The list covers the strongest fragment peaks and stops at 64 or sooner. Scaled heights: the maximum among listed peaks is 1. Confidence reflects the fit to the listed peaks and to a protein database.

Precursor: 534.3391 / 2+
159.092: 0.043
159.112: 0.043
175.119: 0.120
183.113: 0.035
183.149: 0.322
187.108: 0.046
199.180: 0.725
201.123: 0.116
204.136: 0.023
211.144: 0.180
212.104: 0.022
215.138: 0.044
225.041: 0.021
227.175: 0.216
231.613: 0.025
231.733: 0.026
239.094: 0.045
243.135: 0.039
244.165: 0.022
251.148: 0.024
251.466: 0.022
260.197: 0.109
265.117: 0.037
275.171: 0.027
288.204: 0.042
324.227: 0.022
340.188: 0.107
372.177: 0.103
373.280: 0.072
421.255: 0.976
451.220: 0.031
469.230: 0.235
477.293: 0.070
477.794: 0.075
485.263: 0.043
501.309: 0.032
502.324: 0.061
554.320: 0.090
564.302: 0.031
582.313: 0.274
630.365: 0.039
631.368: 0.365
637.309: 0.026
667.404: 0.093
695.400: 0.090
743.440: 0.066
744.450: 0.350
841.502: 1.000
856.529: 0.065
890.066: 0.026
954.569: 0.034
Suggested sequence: ILPLEELLK [99%]
Elemental formula: C51H90N10O14
Monoisotopic mass: 1066.6638 Da
Precursor error: -0.1 ppm
Explained intensity: 82%
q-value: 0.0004
Protein: D-glycero-beta-D-manno-heptose 1-phosphate adenylyltransferase (tagD1, O66572)
Observed mass: 1066.664 Da
Assignments:
159.092: 0.043 <?>
159.112: 0.043 <?>
175.119: 0.120 <?>
183.113: 0.035 <?>
183.149: 0.322 <int LP-CO>
187.108: 0.046 <?>
199.180: 0.725 <a2>
201.123: 0.116 <?>
204.136: 0.023 <?>
211.144: 0.180 <int LP>
212.104: 0.022 <?>
215.138: 0.044 <int LE-CO>
225.041: 0.021 <?>
227.175: 0.216 <b2>
231.613: 0.025 <?>
231.733: 0.026 <?>
239.094: 0.045 <?>
243.135: 0.039 <int LE>
244.165: 0.022 <?>
251.148: 0.024 <?>
251.466: 0.022 <?>
260.197: 0.109 <y2>
265.117: 0.037 <?>
275.171: 0.027 <?>
288.204: 0.042 <?>
324.227: 0.022 <b3>
340.188: 0.107 <int PLE>
372.177: 0.103 <int LEE>
373.280: 0.072 <y3>
421.255: 0.976 <y7++>
451.220: 0.031 <?>
469.230: 0.235 <int PLEE>
477.293: 0.070 <?>
477.794: 0.075 <y8++>
485.263: 0.043 <int LEEL>
501.309: 0.032 <?>
502.324: 0.061 <y4>
554.320: 0.090 <?>
564.302: 0.031 <?>
582.313: 0.274 <int PLEEL>
630.365: 0.039 <?>
631.368: 0.365 <y5>
637.309: 0.026 <?>
667.404: 0.093 <a6>
695.400: 0.090 <b6>
743.440: 0.066 <?>
744.450: 0.350 <y6>
841.502: 1.000 <y7>
856.529: 0.065 <?>
890.066: 0.026 <?>
954.569: 0.034 <?>

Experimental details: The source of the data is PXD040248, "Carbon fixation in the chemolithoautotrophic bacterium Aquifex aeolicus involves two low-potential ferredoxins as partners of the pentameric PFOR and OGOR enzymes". The biological source of the sample is Aquifex aeolicus. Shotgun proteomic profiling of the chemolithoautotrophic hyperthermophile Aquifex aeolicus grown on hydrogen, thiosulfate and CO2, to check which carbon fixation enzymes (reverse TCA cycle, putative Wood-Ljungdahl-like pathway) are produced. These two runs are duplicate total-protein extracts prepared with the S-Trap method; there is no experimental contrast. The protease here was trypsin. The measurements used Q Exactive as the mass spectrometer and HCD for fragmentation.